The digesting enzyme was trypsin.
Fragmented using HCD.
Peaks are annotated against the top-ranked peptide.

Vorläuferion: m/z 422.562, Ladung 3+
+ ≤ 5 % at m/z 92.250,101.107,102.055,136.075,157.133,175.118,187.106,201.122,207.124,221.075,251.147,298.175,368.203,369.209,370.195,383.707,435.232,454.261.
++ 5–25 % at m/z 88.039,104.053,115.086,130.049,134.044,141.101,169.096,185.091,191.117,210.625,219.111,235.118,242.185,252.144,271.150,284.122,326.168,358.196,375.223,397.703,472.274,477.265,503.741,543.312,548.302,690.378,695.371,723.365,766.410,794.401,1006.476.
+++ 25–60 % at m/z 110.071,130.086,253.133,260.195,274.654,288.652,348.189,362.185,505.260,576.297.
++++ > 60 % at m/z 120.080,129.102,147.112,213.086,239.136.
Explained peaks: 147.112: y1 | 260.195: y2 | 375.223: y3 | 472.274: y4 | 543.312: y5 | 690.378: y6 | 271.150: b3 | 368.203: b4 | 505.260: b5 | 253.133: b5^2 | 576.297: b6 | 288.652: b6^2 | 723.365: b7 | 362.185: b7^2 | 794.401: b8 | 397.703: b8^2 | 1006.476: b10 | 503.741: b10^2 | 129.102: y1-H2O | 130.086: y1-NH3 | 242.185: y2-H2O | 358.196: y3-NH3 | 454.261: y4-H2O | 477.265: a5 | 548.302: a6 | 695.371: a7 | 766.410: a8 | 141.101: internal AP-CO | 169.096: internal AP | 185.091: internal PD-CO | 191.117: internal AF-CO | 207.124: internal PH-CO | 213.086: internal PD | 219.111: internal AF | 235.118: internal PH | 284.122: internal APD | 326.168: internal PDL | 88.039: imm D | 101.107: imm K | 110.071: imm H | 120.080: imm F
Candidates:
1) GGRPHAFAPDLK (prob. 0.99)
Modified residues: none
Bonds covered: 9 of 11
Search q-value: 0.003
Termini: one end was not made by the enzyme
Stretches of unproven order: G1-R3